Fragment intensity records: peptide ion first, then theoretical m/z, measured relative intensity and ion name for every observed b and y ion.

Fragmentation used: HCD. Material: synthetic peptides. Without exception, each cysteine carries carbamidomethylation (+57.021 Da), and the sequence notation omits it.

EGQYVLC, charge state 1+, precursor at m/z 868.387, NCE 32
179.048	354	y(1)
187.071	21	b(2)
292.133	489	y(2)
315.130	999	b(3)
391.201	114	y(3)
478.193	531	b(4)
554.264	31	y(4)
577.262	208	b(5)
690.346	31	b(6)

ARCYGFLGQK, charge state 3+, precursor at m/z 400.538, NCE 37
147.113	559	y(1)
194.592	30	b(3)(2+)
223.142	10	y(4)(2+)
228.146	440	b(2)
275.171	110	y(2)
304.634	20	b(5)(2+)
332.193	999	y(3)
388.176	470	b(3)
445.277	579	y(4)
551.240	90	b(4)
592.345	80	y(5)
608.261	739	b(5)
649.367	50	y(6)
755.329	160	b(6)

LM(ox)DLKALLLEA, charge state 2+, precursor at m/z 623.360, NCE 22
219.098	300	y(2)
261.127	100	b(2)
332.182	150	y(3)
376.154	50	b(3)
445.266	50	y(4)
457.773	120	b(8)(2+)
489.238	70	b(4)
514.315	370	b(9)(2+)
566.818	40	y(10)(2+)
578.836	999	b(10)(2+)
617.333	40	b(5)
688.370	40	b(6)
757.482	40	y(7)
801.454	120	b(7)
870.566	30	y(8)
914.538	440	b(8)
985.593	200	y(9)
1027.622	679	b(9)
1132.628	20	y(10)